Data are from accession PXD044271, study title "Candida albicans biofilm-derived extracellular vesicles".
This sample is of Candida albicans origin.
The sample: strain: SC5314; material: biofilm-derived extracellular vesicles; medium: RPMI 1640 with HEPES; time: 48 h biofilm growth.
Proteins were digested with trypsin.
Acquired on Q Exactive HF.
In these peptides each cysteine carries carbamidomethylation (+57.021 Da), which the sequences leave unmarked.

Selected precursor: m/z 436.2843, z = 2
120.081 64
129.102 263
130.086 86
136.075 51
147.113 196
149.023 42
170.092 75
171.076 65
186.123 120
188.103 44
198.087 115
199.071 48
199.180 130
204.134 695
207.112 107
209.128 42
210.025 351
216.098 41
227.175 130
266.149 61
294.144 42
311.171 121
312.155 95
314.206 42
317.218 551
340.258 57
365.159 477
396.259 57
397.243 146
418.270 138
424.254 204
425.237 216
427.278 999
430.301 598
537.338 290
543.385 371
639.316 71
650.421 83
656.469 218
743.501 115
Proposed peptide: QSLLLLGK, probability 99%
PTMs: none
Cleavages seen: 7 of 7
Precursor neutral mass: 870.554 Da
Peaks accounted for:
120.081 64 ?
129.102 263 y1-H2O+
130.086 86 y1-NH3+
136.075 51 ?
147.113 196 y1+
149.023 42 ?
170.092 75 ?
171.076 65 ?
186.123 120 y2-H2O+
188.103 44 a2+
198.087 115 b2-H2O+
199.071 48 b2-NH3+
199.180 130 internal LL-CO
204.134 695 y2+
207.112 107 ?
209.128 42 ?
210.025 351 ?
216.098 41 b2+
227.175 130 internal LL
266.149 61 ?
294.144 42 ?
311.171 121 b3-H2O+
312.155 95 b3-NH3+
314.206 42 internal SLL
317.218 551 y3+
340.258 57 internal LLL
365.159 477 ?
396.259 57 ?
397.243 146 ?
418.270 138 ?
424.254 204 b4-H2O+
425.237 216 b4-NH3+
427.278 999 prec-H2O++
430.301 598 y4+
537.338 290 b5-H2O+
543.385 371 y5+
639.316 71 ?
650.421 83 b6-H2O+
656.469 218 y6+
743.501 115 y7+